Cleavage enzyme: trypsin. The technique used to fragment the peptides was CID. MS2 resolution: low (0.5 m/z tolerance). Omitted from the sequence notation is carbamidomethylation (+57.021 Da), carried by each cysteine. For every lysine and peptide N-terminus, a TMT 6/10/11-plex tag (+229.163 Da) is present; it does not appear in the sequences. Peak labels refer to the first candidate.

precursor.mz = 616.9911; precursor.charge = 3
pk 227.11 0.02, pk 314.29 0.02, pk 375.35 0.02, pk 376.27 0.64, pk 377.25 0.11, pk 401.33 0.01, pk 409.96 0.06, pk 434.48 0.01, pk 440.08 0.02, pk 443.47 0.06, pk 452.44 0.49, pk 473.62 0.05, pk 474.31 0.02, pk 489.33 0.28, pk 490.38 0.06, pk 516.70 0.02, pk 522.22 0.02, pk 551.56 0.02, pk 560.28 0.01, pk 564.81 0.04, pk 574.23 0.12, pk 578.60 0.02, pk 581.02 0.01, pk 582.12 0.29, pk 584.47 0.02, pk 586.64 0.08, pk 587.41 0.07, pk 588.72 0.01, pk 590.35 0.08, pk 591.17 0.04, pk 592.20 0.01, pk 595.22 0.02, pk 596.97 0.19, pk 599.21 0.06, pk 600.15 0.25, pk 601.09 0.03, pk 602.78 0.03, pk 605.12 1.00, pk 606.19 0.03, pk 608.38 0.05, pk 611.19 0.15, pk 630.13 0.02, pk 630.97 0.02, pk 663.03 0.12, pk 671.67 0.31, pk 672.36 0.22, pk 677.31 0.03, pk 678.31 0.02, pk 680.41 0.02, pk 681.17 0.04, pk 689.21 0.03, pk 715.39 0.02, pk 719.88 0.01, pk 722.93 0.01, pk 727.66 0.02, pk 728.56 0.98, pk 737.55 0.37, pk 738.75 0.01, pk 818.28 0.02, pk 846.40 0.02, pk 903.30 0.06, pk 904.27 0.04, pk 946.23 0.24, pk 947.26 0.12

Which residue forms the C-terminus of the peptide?
K, lysine.

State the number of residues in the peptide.
The peptide is 12 residues long.

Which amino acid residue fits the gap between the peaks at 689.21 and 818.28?
For a gap of 129.07, the match is glutamate (E), with residue mass 129.04.

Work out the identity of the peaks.
mz,ion
376.27,y1
377.25,y1 iso1
452.44,y6++
473.62,b6++
489.33,y2
490.38,y2 iso1
586.64,b8++
590.35,y3
591.17,y3 iso1
611.19,p-H2O+++
671.67,b10-H2O++
677.31,y4
689.21,b4
728.56,b11-H2O++
737.55,b11++
818.28,b5

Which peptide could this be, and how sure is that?
SENEEQPESTLK
Est. probability: 99%

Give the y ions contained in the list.
y1, y2, y3, y4 and y6.

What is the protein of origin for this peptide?
Transcription elongation factor A protein-like 1 (Tceal1, Q921P9), residues 6 to 17.